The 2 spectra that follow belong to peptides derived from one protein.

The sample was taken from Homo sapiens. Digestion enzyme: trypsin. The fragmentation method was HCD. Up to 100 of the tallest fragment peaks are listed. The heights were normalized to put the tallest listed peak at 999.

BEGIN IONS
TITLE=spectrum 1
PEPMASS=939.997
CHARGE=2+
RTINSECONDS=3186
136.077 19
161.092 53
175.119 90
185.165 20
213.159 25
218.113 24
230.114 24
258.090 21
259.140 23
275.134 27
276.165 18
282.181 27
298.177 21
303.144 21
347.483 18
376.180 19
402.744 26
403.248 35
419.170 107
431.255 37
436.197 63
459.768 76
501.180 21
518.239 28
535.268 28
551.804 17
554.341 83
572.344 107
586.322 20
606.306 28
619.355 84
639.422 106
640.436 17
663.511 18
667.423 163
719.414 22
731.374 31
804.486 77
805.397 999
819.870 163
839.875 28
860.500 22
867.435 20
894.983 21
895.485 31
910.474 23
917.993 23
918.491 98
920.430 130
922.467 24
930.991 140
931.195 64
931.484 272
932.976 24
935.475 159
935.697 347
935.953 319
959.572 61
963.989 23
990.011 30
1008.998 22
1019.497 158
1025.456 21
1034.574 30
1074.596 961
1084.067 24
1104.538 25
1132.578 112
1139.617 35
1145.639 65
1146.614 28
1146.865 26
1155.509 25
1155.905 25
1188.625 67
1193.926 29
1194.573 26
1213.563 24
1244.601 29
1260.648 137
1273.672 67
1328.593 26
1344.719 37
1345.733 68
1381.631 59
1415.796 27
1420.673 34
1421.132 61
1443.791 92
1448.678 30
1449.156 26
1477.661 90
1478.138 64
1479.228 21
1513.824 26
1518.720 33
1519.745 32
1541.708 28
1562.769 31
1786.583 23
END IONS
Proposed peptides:
#1 LSVYRQIVDAQAVC[+57.0215]TR (confident, 99%)
Peak assignments: Imm-Y = 136.077, y1 = 175.119, IV-28 internal = 185.165, IV internal = 213.159, y2-17 = 259.140, y2 = 276.165, b3-18 = 282.181, y3-17 = 419.170, y3 = 436.197, y4-17 = 518.239, y4 = 535.268, y5 = 606.306, b5 = 619.355, y7 = 805.397, b7 = 860.500, y8 = 920.430, precursor-18(2+) = 930.991, precursor-17(2+) = 931.484, b8 = 959.572, y9 = 1019.497, b9 = 1074.596, y10 = 1132.578, b10 = 1145.639, y11 = 1260.648, b11 = 1273.672, b12 = 1344.719, a13 = 1415.796, b13 = 1443.791, y13-17 = 1562.769

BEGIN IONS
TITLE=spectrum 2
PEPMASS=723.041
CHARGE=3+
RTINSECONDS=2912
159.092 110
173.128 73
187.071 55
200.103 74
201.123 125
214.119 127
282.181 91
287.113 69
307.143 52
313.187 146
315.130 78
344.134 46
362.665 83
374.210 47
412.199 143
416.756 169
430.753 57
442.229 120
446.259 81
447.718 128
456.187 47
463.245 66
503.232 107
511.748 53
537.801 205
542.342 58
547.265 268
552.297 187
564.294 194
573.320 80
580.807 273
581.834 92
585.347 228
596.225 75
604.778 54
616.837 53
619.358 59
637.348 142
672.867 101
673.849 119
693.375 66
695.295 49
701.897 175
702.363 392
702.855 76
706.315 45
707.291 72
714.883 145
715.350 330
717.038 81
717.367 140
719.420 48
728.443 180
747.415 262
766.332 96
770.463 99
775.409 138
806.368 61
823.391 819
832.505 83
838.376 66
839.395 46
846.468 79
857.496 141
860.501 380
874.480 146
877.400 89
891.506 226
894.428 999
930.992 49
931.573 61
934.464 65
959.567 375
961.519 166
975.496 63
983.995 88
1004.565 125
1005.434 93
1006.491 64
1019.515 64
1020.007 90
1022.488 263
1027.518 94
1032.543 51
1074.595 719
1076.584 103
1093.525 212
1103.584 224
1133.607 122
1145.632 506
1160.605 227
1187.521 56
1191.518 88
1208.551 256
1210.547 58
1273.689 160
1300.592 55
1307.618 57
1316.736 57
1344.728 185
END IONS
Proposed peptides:
#1 LSVYRQIVDAQAVC[+57.0215]TRC[+57.0215]K (confident, 99%)
Peak assignments: a2 = 173.128, DA internal = 187.071, AQ internal = 200.103, b2 = 201.123, b3-18 = 282.181, y2 = 307.143, DAQ internal = 315.130, y5(2+) = 362.665, b6(2+) = 374.210, y6(2+) = 412.199, b7(2+) = 430.753, y7(2+) = 447.718, y3 = 463.245, y8-17(2+) = 503.232, y8(2+) = 511.748, b9(2+) = 537.801, y9(2+) = 547.265, y4 = 564.294, b10(2+) = 573.320, y10(2+) = 604.778, b5 = 619.358, b11(2+) = 637.348, b12(2+) = 672.867, y5-18 = 706.315, y5-17 = 707.291, precursor-18(3+) = 717.038, precursor-17(3+) = 717.367, a6 = 719.420, b6 = 747.415, y6-17 = 806.368, y6 = 823.391, a7 = 832.505, b7 = 860.501, y7-17 = 877.400, y7 = 894.428, b16(2+) = 930.992, a8 = 931.573, y15(2+) = 934.464, b8 = 959.567, y16-17(2+) = 975.496, y16(2+) = 983.995, y8 = 1022.488, y17(2+) = 1027.518, b9 = 1074.595, y9 = 1093.525, b10 = 1145.632, y10-17 = 1191.518, y10 = 1208.551, b11 = 1273.689, y11 = 1307.618, a12 = 1316.736, b12 = 1344.728

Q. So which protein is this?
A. Protein PML (PML, P29590).

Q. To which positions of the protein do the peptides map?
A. LSVYRQIVDAQAVCTR (116-131), LSVYRQIVDAQAVCTRCK (116-133).

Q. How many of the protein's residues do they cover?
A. They account for 18 of the protein's 882 residues (2%).